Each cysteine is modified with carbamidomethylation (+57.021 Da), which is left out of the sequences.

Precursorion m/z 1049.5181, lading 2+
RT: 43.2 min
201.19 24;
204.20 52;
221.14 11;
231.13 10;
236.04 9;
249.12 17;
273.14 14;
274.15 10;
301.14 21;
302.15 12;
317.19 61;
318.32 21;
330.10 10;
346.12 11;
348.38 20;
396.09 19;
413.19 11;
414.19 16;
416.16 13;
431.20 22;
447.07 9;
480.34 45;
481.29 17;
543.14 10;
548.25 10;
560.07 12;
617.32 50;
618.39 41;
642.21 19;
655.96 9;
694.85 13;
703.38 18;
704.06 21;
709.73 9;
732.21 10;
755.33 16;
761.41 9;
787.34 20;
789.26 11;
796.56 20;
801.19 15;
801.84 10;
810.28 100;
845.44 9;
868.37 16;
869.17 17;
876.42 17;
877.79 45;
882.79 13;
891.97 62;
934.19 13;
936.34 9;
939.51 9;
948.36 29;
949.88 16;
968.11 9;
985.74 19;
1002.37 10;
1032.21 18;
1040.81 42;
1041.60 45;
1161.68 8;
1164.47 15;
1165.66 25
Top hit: EAFTEDQIYRIDHYLGK
Reliability: confident, 99%
Other candidates: n/a
Elemental formula: C95H140N24O30
Share of listed intensity explained: 35%
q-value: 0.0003
Species: Bacillus subtilis
Neutral mass: 2097.022 Da
Fragment ions: b2 = 201.19; y2 = 204.20; y3 = 317.19; b3-H2O = 330.10; b3 = 348.38; b4-H2O = 431.20; y4 = 480.34; y4 isotope = 481.29; y5 = 617.32; b13²⁺ = 810.28; y7 = 845.44; parent-H2O²⁺ = 1040.81; y9 = 1164.47

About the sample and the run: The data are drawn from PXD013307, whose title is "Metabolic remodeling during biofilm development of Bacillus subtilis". The sample comes from Bacillus subtilis subsp. subtilis NCIB 3610 = ATCC 6051 = DSM 10. Recorded for this sample: strain: NCIB 3610; material: pellicle biofilm cells; time: 32 h. Protein digestion was performed with trypsin. For these spectra the fragmentation method was HCD. The fragment scans are low resolution (about ±0.5 m/z).